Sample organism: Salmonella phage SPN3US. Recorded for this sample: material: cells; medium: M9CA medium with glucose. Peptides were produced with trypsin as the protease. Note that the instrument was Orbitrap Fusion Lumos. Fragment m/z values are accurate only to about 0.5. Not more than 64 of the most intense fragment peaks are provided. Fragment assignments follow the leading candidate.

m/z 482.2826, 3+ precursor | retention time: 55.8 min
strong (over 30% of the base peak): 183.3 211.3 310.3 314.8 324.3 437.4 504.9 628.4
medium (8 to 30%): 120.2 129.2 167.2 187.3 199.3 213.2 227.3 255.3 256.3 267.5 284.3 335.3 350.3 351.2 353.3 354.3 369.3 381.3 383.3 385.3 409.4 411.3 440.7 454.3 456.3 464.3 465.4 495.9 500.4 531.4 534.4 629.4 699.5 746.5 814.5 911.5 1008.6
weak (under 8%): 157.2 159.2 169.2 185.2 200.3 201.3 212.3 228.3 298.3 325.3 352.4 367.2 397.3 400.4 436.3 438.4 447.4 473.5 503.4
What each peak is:
400.4	y3
531.4	y4
628.4	y5
314.8	y5 2+
699.5	y6
350.3	y6 2+
814.5	y7
911.5	y8
456.3	y8 2+
1008.6	y9
504.9	y9 2+
211.3	b2
324.3	b3
437.4	b4
534.4	b5
746.5	b7
129.2	y1-H2O
383.3	y3-NH3
447.4	y8-H2O 2+
495.9	y9-H2O 2+
183.3	a2
409.4	b8 2+ or a4
438.4	b4 M+1
629.4	y5 M+1
Suggested sequence: PLILPPDAPMRPK, probability 0.99
Modifications: none
Formula: C67H113N17O16S
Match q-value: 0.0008
Precursor neutral mass: 1443.826 Da
Order not fixed by the main ion series: P1-L2, R11-K13